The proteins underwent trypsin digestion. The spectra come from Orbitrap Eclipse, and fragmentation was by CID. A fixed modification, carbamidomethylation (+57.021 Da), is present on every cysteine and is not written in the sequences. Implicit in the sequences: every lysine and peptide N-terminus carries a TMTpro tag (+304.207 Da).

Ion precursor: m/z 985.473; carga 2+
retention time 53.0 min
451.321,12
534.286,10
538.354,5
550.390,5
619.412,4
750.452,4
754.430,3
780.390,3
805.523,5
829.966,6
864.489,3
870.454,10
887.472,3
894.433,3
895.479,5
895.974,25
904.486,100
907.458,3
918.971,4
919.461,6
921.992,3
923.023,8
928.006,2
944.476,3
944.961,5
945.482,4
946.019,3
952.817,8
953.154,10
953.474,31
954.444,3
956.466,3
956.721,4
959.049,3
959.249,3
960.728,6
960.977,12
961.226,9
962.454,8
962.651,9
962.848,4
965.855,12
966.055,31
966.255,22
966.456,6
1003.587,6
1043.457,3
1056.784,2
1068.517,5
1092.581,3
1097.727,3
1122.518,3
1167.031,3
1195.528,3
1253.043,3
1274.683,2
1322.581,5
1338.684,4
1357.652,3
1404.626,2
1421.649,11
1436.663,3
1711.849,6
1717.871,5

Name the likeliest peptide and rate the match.
NDM[+15.9949]VNNNMS[+79.9663]VK, firm

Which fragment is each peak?
451.32 = y1 | 550.39 = y2 | 1436.66 = y9 | 534.29 = b2 | 780.39 = b4 | 894.43 = b5 | 1122.52 = b7 | 619.41 = y3-H3PO4 | 750.45 = y4-H3PO4 | 864.49 = y5-H3PO4 | 1092.58 = y7-H3PO4 | 1338.68 = y9-H3PO4 | 944.48 = b6-CH4SO | 1322.58 = b9-H3PO4 | 1421.65 = b10-H3PO4 | 953.47 = precursor-CH4SO(2+)

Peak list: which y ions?
y1, y2 and y9.

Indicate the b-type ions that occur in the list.
b2, b4, b5 and b7.

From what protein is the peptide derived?
Uncharacterized protein (PF3D7_1227600, Q8I5E2), residues 502 to 512.

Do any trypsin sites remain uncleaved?
Missed cleavages: none.